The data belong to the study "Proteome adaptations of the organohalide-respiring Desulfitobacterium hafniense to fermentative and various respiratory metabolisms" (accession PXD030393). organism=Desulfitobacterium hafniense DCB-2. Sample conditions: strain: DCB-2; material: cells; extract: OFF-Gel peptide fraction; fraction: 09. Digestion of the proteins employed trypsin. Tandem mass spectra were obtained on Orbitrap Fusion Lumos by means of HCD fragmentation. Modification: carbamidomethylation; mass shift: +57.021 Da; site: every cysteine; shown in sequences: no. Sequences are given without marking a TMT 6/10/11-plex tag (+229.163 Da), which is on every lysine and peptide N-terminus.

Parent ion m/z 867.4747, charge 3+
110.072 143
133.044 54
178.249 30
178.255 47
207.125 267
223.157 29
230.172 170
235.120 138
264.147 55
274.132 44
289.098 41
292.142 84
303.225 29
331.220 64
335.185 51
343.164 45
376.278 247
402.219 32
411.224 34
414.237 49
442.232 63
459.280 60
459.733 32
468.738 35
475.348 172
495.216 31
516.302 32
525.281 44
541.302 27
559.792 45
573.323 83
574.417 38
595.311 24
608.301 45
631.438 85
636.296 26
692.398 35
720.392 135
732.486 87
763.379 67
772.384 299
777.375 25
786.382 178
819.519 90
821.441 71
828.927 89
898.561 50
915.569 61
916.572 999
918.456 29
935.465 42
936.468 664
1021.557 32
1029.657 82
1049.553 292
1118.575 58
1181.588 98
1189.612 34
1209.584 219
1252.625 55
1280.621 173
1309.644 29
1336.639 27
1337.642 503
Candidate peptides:
1) TQGGFTDLCAGPHIPSTGVVK (0.99)
PTMs: only the fixed ones | Chemical formula: C109[13C]8H188N28[15N]2O34S | Calculated mass: 2599.3834 Da | Bond coverage: 19 of 20 | Protein match: Threonine--tRNA ligase (thrS, B8FZH0) | Position in protein: 174-194 | Species: Desulfitobacterium hafniense | Observed mass: 2599.402 Da
Fragment ions: 110.072 -> immonium H, 133.044 -> immonium C(cam), 207.125 -> internal PH-28, 230.172 -> whole tag, 235.120 -> internal PH, 289.098 -> internal CAG, 292.142 -> internal GPH, 303.225 -> a1, 331.220 -> b1, 343.164 -> internal PSTG, 376.278 -> y1, 442.232 -> internal PSTGV, 459.280 -> b2, 475.348 -> y2, 516.302 -> b3, 541.302 -> internal PSTGVV, 573.323 -> b4, 574.417 -> y3, 631.438 -> y4, 692.398 -> a5, 720.392 -> b5, 732.486 -> y5, 777.375 -> b13-18^2, 786.382 -> b13^2, 819.519 -> y6, 821.441 -> b6, 898.561 -> y7-18, 916.572 -> y7, 918.456 -> b7-18, 936.468 -> b7, 1021.557 -> a8, 1029.657 -> y8, 1049.553 -> b8, 1181.588 -> a9, 1209.584 -> b9, 1252.625 -> a10, 1280.621 -> b10, 1309.644 -> a11, 1337.642 -> b11